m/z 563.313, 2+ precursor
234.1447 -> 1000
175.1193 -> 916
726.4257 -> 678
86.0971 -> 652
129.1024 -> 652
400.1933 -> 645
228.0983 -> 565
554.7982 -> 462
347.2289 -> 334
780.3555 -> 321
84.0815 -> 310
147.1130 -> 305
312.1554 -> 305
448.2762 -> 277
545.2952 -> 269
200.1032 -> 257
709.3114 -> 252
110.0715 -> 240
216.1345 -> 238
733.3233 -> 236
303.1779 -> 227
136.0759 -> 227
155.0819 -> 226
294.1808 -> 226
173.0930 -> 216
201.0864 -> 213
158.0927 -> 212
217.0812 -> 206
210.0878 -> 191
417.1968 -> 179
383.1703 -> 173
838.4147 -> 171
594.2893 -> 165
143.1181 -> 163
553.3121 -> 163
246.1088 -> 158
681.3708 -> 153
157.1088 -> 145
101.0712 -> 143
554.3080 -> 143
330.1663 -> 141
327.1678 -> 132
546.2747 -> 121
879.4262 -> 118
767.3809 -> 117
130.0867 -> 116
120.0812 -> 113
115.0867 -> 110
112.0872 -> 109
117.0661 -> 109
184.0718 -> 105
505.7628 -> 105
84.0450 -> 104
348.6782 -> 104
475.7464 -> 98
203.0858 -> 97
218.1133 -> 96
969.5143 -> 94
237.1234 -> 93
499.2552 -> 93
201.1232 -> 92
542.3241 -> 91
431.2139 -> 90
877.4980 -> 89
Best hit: RGADAPGAAALR 0.99
PTMs: none
Monoisotopic mass: 1124.6051 Da
Explained intensity: 32%
Backbone bonds with an ion: 6 of 11
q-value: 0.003
Neutral mass: 1124.611 Da
Stretches of unproven order: G2-D4, A5-A8
Explained peaks: 86.0971 (immonium L/I), 112.0872 (immonium R-NH3), 157.1088 (y1-H2O), 158.0927 (y1-NH3), 175.1193 (y1), 200.1032 (int. GAA), 348.6782 (b8 2+), 383.1703 (b4-NH3), 400.1933 (b4), 554.3080 (p-H2O 2+), 554.7982 (p-NH3 2+), 726.4257 (y8), 767.3809 (b9), 838.4147 (b10), 969.5143 (y11)

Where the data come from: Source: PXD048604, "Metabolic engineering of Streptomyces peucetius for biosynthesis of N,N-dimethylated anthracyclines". Species of origin: Streptomyces peucetius subsp. caesius. Proteolysis was carried out with trypsin. Instrument and fragmentation method: Q Exactive HF, HCD.